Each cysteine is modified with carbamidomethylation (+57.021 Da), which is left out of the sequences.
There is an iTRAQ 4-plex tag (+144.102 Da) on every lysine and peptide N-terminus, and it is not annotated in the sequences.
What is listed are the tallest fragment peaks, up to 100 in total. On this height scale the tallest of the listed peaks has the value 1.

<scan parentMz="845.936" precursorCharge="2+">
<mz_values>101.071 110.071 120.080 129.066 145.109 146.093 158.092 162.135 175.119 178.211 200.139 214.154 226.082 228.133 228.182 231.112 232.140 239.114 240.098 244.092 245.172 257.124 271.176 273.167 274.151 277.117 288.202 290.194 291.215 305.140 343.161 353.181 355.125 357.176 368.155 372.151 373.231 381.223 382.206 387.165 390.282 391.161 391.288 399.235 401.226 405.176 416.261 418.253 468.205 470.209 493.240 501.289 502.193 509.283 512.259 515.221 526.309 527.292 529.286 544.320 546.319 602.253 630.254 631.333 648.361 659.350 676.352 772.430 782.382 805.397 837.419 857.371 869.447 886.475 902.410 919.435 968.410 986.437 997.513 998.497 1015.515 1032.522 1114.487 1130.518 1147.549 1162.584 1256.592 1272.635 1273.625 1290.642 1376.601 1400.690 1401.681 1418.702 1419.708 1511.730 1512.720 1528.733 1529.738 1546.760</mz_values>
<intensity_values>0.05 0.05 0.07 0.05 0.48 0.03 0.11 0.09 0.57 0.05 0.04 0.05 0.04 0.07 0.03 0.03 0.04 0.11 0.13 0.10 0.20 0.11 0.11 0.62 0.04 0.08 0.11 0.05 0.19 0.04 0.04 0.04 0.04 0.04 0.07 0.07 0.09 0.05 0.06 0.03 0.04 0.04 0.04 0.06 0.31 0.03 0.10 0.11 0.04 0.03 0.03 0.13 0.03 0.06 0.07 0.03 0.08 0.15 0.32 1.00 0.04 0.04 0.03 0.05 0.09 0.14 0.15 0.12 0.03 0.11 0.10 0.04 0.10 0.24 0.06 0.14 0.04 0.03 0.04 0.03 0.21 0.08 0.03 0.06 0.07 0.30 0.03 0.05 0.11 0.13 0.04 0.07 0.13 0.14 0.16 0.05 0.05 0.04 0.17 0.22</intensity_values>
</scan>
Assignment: QQQFENLDQQLR
Estimated probability: 0.99
Competing matches: none
Mods: only the fixed ones
Elemental formula: C69[13C]3H115N22[15N]O24
Explained intensity: 76%
Cleavages seen: 11 of 11
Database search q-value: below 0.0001
Protein's organism: Mus musculus
Precursor neutral mass: 1689.857 Da
Order taken from the database: none
Annotation:
101.071 → immonium Q
120.080 → immonium F
145.109 → tag ion
158.092 → y1-NH3
175.119 → y1
200.139 → int. NL-CO
226.082 → int. EN-H2O
228.133 → int. NL
244.092 → int. EN
245.172 → a1
257.124 → int. QQ
271.176 → y2-NH3
273.167 → b1
277.117 → int. FE
288.202 → y2
343.161 → int. NLD
357.176 → int. ENL
372.151 → int. DQQ
373.231 → a2
387.165 → int. QFE-H2O
391.161 → int. FEN
399.235 → y3-NH3
401.226 → b2
405.176 → int. QFE
416.261 → y3
501.289 → a3
512.259 → b3-NH3
526.309 → y4-H2O
527.292 → y4-NH3
529.286 → b3
544.320 → y4
648.361 → a4
659.350 → y5
676.352 → b4
772.430 → y6
805.397 → b5
837.419 → p-NH3^2+
869.447 → y7-NH3
886.475 → y7
902.410 → b6-NH3
919.435 → b6
997.513 → y8-H2O
998.497 → y8-NH3
1015.515 → y8
1032.522 → b7
1130.518 → b8-NH3
1147.549 → b8
1162.584 → y9
1272.635 → y10-H2O
1273.625 → y10-NH3
1290.642 → y10
1400.690 → y11-H2O
1401.681 → y11-NH3
1418.702 → y11
1419.708 → y11 13C

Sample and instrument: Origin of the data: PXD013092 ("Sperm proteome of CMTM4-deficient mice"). The sample derives from Mus musculus. Experimental condition: material: sperm; itraq mix: Cmtm4 knockout and wild type. Digest: trypsin. MS used: Q Exactive.